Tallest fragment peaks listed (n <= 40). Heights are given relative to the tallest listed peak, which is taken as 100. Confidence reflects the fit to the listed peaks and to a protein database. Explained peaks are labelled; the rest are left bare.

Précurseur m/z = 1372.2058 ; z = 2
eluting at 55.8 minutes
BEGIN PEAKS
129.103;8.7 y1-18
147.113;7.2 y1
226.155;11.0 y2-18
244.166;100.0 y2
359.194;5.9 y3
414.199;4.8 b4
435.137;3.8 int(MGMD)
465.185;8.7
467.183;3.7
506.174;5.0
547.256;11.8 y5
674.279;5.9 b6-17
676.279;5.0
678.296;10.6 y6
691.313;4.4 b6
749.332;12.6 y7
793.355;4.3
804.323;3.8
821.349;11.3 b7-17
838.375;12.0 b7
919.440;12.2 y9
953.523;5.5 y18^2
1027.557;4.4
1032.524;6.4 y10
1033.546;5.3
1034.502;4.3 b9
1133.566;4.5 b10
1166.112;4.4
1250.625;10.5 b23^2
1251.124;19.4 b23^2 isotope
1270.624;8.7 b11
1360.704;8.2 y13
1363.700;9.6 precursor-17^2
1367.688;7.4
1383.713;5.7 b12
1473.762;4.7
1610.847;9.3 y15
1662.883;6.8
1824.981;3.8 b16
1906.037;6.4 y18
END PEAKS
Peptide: LGNEYNFPVVHLSQLLGLAMGMDPK
ID confidence: almost certain, 99%
Runners-up: -
Calculated mass: 2742.3873 Da | Bonds covered: 15 of 24 | From protein: H(2)/formate:CoB-CoM heterodisulfide,ferredoxin reductase subunit B2 (hdrB2, Q6LYD8) | Position in protein: 249-273 | Organism: Methanococcus maripaludis | Measured neutral mass: 2742.397 Da | Order not fixed by the main ion series: L1-E4, Y5-N6, P8-V9, S13-L15, G17-L18, G21-M22

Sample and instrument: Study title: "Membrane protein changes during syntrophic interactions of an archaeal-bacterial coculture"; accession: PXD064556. The study covers Nitratidesulfovibrio vulgaris str. Hildenborough and Methanococcus maripaludis S2. Sample conditions: treatment: monoculture; material: whole cells; medium: CCMA medium, anaerobic, 37 °C; time: stationary phase. The sample was digested using trypsin. These are HCD spectra acquired on Orbitrap Exploris 480.